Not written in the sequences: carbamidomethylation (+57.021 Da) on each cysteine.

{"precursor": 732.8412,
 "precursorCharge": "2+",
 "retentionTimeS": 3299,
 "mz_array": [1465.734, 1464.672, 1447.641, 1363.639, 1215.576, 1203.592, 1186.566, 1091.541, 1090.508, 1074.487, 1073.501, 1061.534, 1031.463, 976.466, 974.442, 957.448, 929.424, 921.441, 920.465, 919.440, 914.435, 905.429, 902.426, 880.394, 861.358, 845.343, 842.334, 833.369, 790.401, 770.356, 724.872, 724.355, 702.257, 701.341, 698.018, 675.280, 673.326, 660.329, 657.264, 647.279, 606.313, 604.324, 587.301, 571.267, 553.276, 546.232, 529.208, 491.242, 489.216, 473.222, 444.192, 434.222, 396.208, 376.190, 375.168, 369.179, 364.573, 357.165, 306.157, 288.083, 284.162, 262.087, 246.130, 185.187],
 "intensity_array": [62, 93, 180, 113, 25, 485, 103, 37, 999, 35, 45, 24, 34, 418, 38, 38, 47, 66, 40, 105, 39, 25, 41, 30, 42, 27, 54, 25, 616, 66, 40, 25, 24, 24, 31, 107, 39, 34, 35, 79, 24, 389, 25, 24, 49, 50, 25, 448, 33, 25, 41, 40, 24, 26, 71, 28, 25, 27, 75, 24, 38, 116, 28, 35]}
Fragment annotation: 306.157 y2, 434.222 y3, 491.242 y4, 604.324 y5, 790.401 y6, 919.440 y7, 976.466 y8, 1090.508 y9, 1203.592 y10, 1363.639 y11, 262.087 b2, 375.168 b3, 489.216 b4, 546.232 b5, 675.280 b6, 861.358 b7, 974.442 b8, 1031.463 b9, 587.301 y5-NH3, 902.426 y7-NH3, 1073.501 y9-NH3, 1186.566 y10-NH3, 357.165 b3-H2O, 529.208 b5-NH3, 657.264 b6-H2O, 647.279 a6, 1464.672 precursor
Assignment: TCINGEWIGQMR - 99%
PTMs: only the fixed ones
Molecular formula: C61H97N19O19S2
Monoisotopic mass: 1463.6650 Da
Matched intensity: 76%
Observed mass: 1463.668 Da

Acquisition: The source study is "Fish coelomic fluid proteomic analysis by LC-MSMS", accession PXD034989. The study characterises the proteome of rainbow trout coelomic fluid and looks for proteins that explain why salmonid eggs stay viable after ovulation. Coelomic fluid from three salmonid species was compared with ovarian fluid from non-salmonid fishes. Rainbow trout coelomic fluid was also fractionated by gel filtration and anion exchange, and the fractions that preserved egg viability were analysed. Protein digestion was performed with trypsin. What were the spectra measured on? timsTOF Pro.